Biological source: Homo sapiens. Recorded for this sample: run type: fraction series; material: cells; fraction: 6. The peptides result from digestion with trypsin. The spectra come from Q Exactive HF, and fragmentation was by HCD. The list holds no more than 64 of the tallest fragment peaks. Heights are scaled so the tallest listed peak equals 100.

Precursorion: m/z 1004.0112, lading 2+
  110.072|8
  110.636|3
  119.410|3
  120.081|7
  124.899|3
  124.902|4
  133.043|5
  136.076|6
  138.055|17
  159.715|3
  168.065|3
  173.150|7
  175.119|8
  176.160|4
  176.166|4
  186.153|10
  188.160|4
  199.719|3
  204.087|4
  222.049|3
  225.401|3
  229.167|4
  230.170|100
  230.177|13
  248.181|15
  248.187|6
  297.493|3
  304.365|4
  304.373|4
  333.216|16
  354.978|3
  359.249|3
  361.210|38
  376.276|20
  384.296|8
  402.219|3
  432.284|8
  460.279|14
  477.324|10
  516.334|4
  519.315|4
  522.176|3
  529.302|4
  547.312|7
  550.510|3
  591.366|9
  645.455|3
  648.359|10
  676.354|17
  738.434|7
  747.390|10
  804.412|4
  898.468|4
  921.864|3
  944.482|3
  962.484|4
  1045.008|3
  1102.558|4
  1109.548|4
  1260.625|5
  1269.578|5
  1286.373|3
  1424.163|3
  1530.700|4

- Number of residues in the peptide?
  Its length is 14 residues.

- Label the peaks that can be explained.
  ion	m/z
y1 +K[TMT6plex]	376.276
y2 +T	477.324
y3 +N	591.366
y4 +F	738.434
y5 +C[Carbamidomethyl]	898.468
y7 +GF	1102.558
y9 +GT	1260.625
b1 +[TMT6plex]-M	361.210
b2 +V	460.279
b3 +S	547.312
b4 +E	676.354
b5 +A	747.390
b6 +G	804.412
b8 +TG	962.484
b9 +F	1109.548
b10 +C[Carbamidomethyl]	1269.578
b12 +FN	1530.700
y1-NH3	359.249
b3-H2O	529.302
a1	333.216
a2	432.284
a3	519.315
a4	648.359
Imm-F	120.081
Imm-C(cam)	133.043
cleaved tag	230.170

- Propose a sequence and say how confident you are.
    [TMT6plex]-MVSEAGTGFC[Carbamidomethyl]FNTK[TMT6plex] 0.99